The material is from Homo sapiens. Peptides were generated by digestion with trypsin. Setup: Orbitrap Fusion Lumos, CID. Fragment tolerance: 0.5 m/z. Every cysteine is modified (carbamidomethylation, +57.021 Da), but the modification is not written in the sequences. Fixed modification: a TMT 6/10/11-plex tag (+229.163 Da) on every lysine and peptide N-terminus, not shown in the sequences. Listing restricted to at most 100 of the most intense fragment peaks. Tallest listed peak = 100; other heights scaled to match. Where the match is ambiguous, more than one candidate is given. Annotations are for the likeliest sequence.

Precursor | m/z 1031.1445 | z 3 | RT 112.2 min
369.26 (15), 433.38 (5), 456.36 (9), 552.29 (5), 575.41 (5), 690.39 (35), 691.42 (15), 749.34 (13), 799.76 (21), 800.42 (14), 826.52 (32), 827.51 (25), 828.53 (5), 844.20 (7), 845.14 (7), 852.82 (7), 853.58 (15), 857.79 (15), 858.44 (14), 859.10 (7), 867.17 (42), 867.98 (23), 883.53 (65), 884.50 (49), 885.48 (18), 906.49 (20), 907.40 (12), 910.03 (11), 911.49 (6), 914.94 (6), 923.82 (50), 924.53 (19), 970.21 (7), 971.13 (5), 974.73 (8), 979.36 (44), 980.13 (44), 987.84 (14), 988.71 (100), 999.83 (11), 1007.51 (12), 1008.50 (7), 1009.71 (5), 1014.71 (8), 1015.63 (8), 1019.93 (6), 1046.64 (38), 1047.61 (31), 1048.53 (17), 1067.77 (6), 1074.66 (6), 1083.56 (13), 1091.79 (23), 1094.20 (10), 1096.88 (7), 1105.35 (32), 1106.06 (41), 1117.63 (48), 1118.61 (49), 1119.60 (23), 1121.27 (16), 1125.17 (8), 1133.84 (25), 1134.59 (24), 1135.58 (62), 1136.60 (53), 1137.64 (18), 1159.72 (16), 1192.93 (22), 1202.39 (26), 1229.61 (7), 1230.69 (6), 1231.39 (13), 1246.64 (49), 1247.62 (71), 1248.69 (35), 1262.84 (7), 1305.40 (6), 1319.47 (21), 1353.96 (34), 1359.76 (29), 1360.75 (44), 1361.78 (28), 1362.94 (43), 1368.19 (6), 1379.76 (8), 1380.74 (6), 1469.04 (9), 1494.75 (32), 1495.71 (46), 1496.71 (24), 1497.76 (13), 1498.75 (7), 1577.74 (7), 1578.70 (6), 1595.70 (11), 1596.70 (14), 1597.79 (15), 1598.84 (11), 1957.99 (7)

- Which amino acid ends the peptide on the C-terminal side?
  R, that is, arginine.

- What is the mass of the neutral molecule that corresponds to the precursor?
  With 1.00728 as the proton mass, (m/z − 1.00728) × 3 = 3090.412 Da.

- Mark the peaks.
  369.26 is y3 +PPR | 456.36 is y4 +S | 826.52 is y7 +PCL | 883.53 is y8 +G | 1046.64 is y9 +Y | 1117.63 is y10 +A | 1246.64 is y11 +E | 1359.76 is y12 +L | 1597.79 is y14 +TH | 799.76 is y14^2+ | 979.36 is y17^2+ +PFD | 575.41 is b3 +ESE | 690.39 is b4 +D | 906.49 is b6 +SE | 1007.51 is b7 +T | 1135.58 is b8 +Q | 1379.76 is b10 +PF | 1494.75 is b11 +D | 1595.70 is b12 +T | 867.17 is b13^2+ +H | 923.82 is b14^2+ +L | 987.84 is b15^2+ +E | 1105.35 is b17^2+ +AY | 1133.84 is b18^2+ +G | 1229.61 is y11-NH3 | 970.21 is y17-H2O^2+ | 1577.74 is b12-H2O | 1957.99 is b15-NH3 | 1014.71 is b16-H2O^2+ | 749.34 is y13^2+ or a5 | 691.42 is b4 isotope | 907.40 is b6 isotope | 1008.50 is b7 isotope | 1047.61 is y9 isotope | 1136.60 is b8 isotope | 1230.69 is y11-NH3 isotope | 1380.74 is b10 isotope | 1598.84 is y14 isotope

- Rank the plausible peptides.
  ESEDSETQPFDTHLEAYGPCLSPPR
Chance of being right: 0.99
Next best: none in contention

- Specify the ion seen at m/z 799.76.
  Assignment for m/z 799.76: y14^2+, i.e. the last 14 residues (THLEAYGPCLSPPR), charge 2+.

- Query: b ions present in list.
  b3, b4, b6, b7, b8, b10, b11, b12, b13, b14, b15, b17 and b18.